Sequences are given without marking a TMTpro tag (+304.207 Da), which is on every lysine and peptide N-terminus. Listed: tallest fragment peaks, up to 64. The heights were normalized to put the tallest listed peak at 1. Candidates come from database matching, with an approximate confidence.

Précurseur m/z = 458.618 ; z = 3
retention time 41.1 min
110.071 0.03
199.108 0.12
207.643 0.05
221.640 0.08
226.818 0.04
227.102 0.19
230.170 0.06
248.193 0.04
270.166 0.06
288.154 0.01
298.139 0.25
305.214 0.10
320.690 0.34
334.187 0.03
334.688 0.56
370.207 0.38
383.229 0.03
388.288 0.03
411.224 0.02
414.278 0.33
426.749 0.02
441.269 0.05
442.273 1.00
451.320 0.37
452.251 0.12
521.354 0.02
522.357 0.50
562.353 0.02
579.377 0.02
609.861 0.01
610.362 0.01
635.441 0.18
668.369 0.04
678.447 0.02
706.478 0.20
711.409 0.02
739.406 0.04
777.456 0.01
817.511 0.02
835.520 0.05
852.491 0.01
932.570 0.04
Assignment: HPEALAK [secure, 99%]
Modified residues: only the fixed ones
Formula: C50[13C]14H106N12[15N]4O16
Calculated monoisotopic mass: 1372.8324 Da
Intensity explained: 83%
Cleavages seen: 6 of 6
Residues whose order the peaks leave open: none
Fragment assignments: 451.320 y1, 522.357 y2, 635.441 y3, 706.478 y4, 835.520 y5, 932.570 y6, 442.273 b1, 221.640 b1++, 270.166 b2++, 668.369 b3, 334.688 b3++, 739.406 b4, 370.207 b4++, 852.491 b5, 426.749 b5++, 817.511 y5-H2O, 414.278 a1, 711.409 a4, 199.108 internal PE-CO, 227.102 internal PE, 298.139 internal PEA, 411.224 internal PEAL, 110.071 imm(H), 305.214 intact tag

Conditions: Digestion was done with trypsin. The instrument in this experiment was Orbitrap Fusion Lumos.